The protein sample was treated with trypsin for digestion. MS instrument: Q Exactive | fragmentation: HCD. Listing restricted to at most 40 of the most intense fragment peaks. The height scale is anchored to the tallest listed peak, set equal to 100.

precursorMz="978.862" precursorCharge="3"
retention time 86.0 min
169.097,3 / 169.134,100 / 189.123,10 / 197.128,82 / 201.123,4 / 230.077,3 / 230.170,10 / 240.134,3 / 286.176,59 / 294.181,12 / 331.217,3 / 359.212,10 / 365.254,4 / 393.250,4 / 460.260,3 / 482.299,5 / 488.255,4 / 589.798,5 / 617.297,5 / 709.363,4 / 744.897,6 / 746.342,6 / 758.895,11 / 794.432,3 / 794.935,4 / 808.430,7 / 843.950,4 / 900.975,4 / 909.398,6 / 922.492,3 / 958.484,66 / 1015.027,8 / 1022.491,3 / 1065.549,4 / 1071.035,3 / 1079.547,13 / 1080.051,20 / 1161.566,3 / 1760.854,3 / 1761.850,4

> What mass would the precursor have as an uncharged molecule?
Computed: 2933.564 Da. Method: (m/z − 1.00728) × 3.

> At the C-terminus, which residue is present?
Alanine (A)

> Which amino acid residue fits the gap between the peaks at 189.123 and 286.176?
Measured gap 97.053 versus residue mass 97.053: a match to proline (P).

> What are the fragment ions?
y2+ at 189.123; y3+ at 286.176; y5+ at 482.299; b1+ at 359.212; b2+ at 488.255; b3+ at 617.297; b4+ at 746.342; b5+ at 909.398; b6+ at 1022.491; b7++ at 589.798; b10++ at 709.363; b11++ at 758.895; b12++ at 808.430; b13++ at 843.950; b14++ at 900.975; b15++ at 958.484; b16++ at 1015.027; b17++ at 1079.547; b7-NH3+ at 1161.566; b17-NH3++ at 1071.035; a1+ at 331.217; a2+ at 460.260; int(PA) at 169.097; int(VP-CO) at 169.134; int(VP) at 197.128; int(ND) at 230.077; int(PAA) at 240.134; int(PVP) at 294.181; int(VPVP) at 393.250; tag ion at 230.170; b17++ iso1 at 1080.051

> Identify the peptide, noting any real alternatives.
[+229.1629]-EEEEYIRPAAVVANDIEVPVPVPVA (99%)

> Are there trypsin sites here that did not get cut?
There are none.

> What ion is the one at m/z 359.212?
Peak at m/z 359.212, assigned b1+: the first residue (E), charge 1+.